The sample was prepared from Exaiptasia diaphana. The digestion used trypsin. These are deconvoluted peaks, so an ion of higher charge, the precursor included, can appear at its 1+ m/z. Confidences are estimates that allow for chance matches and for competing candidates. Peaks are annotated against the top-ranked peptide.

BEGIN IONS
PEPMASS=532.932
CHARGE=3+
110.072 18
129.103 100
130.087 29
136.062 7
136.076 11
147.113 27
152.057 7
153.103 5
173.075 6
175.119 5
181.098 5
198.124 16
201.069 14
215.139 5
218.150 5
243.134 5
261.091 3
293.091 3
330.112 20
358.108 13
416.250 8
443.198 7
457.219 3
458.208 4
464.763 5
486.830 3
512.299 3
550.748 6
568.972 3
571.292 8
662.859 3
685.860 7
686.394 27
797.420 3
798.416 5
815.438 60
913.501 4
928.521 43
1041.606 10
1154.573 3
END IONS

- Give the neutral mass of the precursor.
  1595.774 Da, obtained as 3 × (m/z − 1.00728).

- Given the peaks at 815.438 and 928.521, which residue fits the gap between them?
  The spacing of 113.083 matches leucine or isoleucine (L/I), whose residue mass is 113.084.

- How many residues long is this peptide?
  The peptide has 13 residues.

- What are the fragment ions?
  147.113 = y1+; 218.150 = y2+; 416.250 = y4+; 686.394 = y6+; 815.438 = y7+; 928.521 = y8+; 464.763 = y8++; 1041.606 = y9+; 129.103 = y1-H2O+; 130.087 = y1-NH3+; 797.420 = y7-H2O+; 798.416 = y7-NH3+; 512.299 = y9-H2O++; 685.860 = y12-H3PO4++; 198.124 = b2-H3PO4+; 458.208 = b4-H3PO4+; 571.292 = b5-H3PO4+; 215.139 = internal EL-CO; 243.134 = internal EL; 261.091 = internal ME

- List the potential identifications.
  - KS(ph)MELLENRPTAK 0.99